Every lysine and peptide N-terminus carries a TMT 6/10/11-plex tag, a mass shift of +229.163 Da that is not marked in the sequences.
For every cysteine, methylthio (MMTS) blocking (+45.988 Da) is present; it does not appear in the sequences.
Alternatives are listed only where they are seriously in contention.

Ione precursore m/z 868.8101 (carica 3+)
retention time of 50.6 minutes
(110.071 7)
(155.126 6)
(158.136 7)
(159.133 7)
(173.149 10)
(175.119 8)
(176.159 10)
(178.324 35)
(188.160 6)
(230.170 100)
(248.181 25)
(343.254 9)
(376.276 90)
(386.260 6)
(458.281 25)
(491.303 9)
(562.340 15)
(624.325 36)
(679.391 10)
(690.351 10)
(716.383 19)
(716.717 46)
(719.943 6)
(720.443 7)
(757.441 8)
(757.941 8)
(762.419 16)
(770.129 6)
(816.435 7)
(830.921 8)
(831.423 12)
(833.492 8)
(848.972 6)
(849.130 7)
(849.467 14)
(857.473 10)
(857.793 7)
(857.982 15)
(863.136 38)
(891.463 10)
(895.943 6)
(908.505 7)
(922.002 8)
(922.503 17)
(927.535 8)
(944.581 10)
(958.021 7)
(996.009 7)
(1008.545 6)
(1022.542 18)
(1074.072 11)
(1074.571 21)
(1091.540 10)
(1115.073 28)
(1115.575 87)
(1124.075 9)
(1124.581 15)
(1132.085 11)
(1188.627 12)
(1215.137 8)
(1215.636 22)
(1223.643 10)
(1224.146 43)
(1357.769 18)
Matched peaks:
376.28: y1
491.30: y2
562.34: y3
762.42: y5
891.46: y6
1091.54: y8
624.33: y9 2+
830.92: y13 2+
1074.07: y15 2+
716.38: y15 3+
343.25: b1
458.28: b2
944.58: b4
1357.77: b8
679.39: b8 2+
757.44: b9 2+
857.47: b11 2+
922.00: b12 2+
1115.07: b16 2+
848.97: b11-NH3 2+
863.14: precursor-NH3 3+
230.17: tag ion
716.72: y15 3+ iso1
757.94: b9 2+ iso1
831.42: y13 2+ iso1
857.98: b11 2+ iso1
922.50: b12 2+ iso1
1074.57: y15 2+ iso1
Potential peptides:
1. LDKENAIDRAEQ(deam)AEADK (0.50)
2. LDKENALDRAEQ(deam)AEADK (0.50)
Precursor neutral mass: 2603.408 Da

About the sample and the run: The sample was obtained from Mus musculus. Enzyme used for proteolysis: trypsin. MS used: Orbitrap Fusion Lumos.